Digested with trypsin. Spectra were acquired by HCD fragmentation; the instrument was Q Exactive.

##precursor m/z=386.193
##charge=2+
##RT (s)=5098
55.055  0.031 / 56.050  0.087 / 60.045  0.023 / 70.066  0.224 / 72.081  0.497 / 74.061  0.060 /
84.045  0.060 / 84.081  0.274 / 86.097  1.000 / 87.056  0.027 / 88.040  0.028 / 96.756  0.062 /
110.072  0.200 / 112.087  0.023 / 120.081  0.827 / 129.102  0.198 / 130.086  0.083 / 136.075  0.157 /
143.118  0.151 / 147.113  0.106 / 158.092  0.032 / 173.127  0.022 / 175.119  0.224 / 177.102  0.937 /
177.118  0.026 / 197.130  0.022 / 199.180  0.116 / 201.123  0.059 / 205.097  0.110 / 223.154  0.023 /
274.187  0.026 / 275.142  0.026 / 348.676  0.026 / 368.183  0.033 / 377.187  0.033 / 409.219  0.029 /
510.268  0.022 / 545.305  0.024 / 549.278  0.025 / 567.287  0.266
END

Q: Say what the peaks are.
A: 177.10 -> a2; 120.08 -> immonium F; 567.29 -> y5; 175.12 -> y1; 205.10 -> b2; 74.06 -> immonium T; 377.19 -> precursor-H2O^2; 158.09 -> y1-NH3; 409.22 -> y3; 275.14 -> y5-H2O^2; 348.68 -> y6-H2O^2; 549.28 -> y5-H2O; 60.05 -> immonium S; 112.09 -> immonium R-NH3; 510.27 -> y4

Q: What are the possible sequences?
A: GFGTSFR
Estimated confidence: fairly confident, 95%

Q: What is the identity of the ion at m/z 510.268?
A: The m/z 510.268 peak is y4, meaning the last 4 residues (TSFR), charge 1+.